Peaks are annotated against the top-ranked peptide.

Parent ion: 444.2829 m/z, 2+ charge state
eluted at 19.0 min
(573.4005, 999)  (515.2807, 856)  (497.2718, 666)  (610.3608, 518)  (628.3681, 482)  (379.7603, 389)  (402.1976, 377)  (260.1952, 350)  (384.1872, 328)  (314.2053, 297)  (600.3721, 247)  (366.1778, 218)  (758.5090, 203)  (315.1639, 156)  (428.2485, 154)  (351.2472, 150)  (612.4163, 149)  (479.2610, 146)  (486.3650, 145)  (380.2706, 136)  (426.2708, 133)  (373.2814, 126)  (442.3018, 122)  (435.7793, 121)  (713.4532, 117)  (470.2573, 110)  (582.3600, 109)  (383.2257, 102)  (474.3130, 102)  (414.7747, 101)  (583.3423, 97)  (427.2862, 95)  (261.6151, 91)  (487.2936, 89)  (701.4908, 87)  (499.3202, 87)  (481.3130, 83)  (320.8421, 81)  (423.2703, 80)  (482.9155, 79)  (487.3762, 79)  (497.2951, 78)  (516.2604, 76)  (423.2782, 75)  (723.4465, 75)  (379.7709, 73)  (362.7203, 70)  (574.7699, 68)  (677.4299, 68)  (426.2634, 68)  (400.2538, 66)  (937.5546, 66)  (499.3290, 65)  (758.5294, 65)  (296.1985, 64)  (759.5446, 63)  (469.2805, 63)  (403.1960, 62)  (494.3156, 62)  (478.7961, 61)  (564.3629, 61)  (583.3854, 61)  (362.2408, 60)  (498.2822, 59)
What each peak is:
y2	260.1952
y3	373.2814
y4	486.3650
y5	573.4005
y6	701.4908
y6^2	351.2472
y7	758.5090
y7^2	379.7603
b3	315.1639
b4	402.1976
b5	515.2807
b6	628.3681
b4-H2O	384.1872
b5-H2O	497.2718
b6-H2O	610.3608
b7-H2O	723.4465
b7-NH3^2	362.7203
a6	600.3721
int SLL-H2O	296.1985
int SLL	314.2053
int KSLL	442.3018
Sequence: (ac)-SGKSLLLK (secure, 99%)
PTMs: acetylation on the N-terminus
Theoretical neutral mass: 886.5488 Da
Error: +2.8 ppm
Explained intensity: 63%
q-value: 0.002
Source protein: Ras-related protein Rab-9B (Rab9b, Q8BHH2)
Position in protein: 2-9
Protein's organism: Mus musculus
Stretches of unproven order: L7-K8

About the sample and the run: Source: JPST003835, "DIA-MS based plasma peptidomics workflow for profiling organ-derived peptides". The sample analysed here came from Mus musculus. Experimental condition: material: cerebellum; extract: endogenous peptide extract. Was there a digestion step? No, the peptides were measured without protease treatment. Acquired on timsTOF HT.